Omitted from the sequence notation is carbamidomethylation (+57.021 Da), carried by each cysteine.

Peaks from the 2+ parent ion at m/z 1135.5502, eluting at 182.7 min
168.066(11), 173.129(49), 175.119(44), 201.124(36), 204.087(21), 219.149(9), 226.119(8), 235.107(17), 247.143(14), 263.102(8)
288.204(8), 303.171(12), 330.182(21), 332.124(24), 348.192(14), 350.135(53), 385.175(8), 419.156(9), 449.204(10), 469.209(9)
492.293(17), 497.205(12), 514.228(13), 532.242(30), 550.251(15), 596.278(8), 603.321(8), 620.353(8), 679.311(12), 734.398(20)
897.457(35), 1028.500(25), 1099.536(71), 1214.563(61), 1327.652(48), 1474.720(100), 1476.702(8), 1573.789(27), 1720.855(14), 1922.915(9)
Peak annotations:
m/z 175.119: y(1)
m/z 288.204: y(2)
m/z 492.293: y(4)
m/z 620.353: y(5)
m/z 734.398: y(6)
m/z 897.457: y(7)
m/z 1028.500: y(8)
m/z 1099.536: y(9)
m/z 1214.563: y(10)
m/z 1327.652: y(11)
m/z 1474.720: y(12)
m/z 1573.789: y(13)
m/z 1720.855: y(14)
m/z 1922.915: y(16)
m/z 201.124: b(2)
m/z 348.192: b(3)
m/z 550.251: b(5)
m/z 603.321: y(5)-NH3
m/z 330.182: b(3)-H2O
m/z 532.242: b(5)-H2O
m/z 679.311: b(6)-H2O
m/z 173.129: a(2)
m/z 219.149: int. FV-CO
m/z 235.107: int. FS
m/z 247.143: int. FV
m/z 263.102: int. DF
m/z 332.124: int. FSD-H2O
m/z 350.135: int. FSD
m/z 449.204: int. SDFV
m/z 497.205: int. FSDF
Top hit: SIFSDFVFLDAMYNQGFIR, probability 99%
Elemental formula: C107H152N24O29S
Error: -0.8 ppm
Matched intensity: 88%
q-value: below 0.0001
From protein: NADH dehydrogenase [ubiquinone] 1 alpha subcomplex subunit 10, mitochondrial (NDUFA10, A0ABI7X5N5)
Order not fixed by the main ion series: S1-I2, S4-D5, G16-F17

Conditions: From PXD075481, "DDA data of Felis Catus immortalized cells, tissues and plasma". The sample under study is from Felis catus. Sample conditions: material: brain tissue; health: healthy. Enzyme used for proteolysis: trypsin. Fragmentation was carried out by HCD, with Q Exactive HF as the instrument.